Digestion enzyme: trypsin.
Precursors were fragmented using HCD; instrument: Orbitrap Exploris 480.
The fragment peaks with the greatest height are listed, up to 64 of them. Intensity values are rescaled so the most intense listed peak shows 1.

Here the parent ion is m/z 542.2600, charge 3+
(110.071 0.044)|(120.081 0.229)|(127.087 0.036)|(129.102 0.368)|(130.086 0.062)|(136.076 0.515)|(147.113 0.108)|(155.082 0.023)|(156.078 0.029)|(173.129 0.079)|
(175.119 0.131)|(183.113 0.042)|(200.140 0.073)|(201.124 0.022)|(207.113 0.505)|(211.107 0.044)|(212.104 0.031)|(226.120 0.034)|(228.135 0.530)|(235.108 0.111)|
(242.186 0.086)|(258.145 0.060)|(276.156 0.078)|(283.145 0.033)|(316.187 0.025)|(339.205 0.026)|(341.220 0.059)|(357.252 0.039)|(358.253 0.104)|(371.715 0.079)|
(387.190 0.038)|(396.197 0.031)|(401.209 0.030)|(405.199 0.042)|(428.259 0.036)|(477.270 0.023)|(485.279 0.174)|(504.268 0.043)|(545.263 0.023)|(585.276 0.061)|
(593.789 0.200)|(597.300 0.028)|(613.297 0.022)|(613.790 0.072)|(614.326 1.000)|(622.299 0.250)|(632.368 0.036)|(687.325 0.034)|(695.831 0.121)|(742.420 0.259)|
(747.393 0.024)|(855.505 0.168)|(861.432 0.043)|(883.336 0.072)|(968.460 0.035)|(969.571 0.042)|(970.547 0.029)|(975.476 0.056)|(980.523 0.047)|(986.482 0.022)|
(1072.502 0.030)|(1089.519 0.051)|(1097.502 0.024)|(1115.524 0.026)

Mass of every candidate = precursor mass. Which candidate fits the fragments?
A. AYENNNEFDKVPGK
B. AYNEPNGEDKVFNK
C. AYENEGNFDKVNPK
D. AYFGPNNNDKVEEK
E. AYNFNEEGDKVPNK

D = AYFGPNNNDKVEEK. Matches among the b and y ions: 3 for A, 3 for B, 3 for C, 14 for D and 3 for E.

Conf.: secure, 99%
Assigned peaks: immonium F 120.081, internal GP-CO 127.087, y(1)-H2O 129.102, y(1)-NH3 130.086, immonium Y 136.076, y(1) 147.113, internal GP 155.082, a(2) 207.113, internal PN 212.104, b(2) 235.108, y(2)-H2O 258.145, y(2) 276.156, y(3)-H2O 387.190, y(3) 405.199, y(4) 504.268, y(9)++ 545.263, y(10)-NH3++ 585.276, y(10)++ 593.789, y(11)-H2O++ 613.297, y(11)-NH3++ 613.790, y(11)++ 622.299, y(5) 632.368, y(12)-NH3++ 687.325, y(12)++ 695.831, y(6) 747.393, y(7) 861.432, y(8) 975.476, y(9)-NH3 1072.502, y(9) 1089.519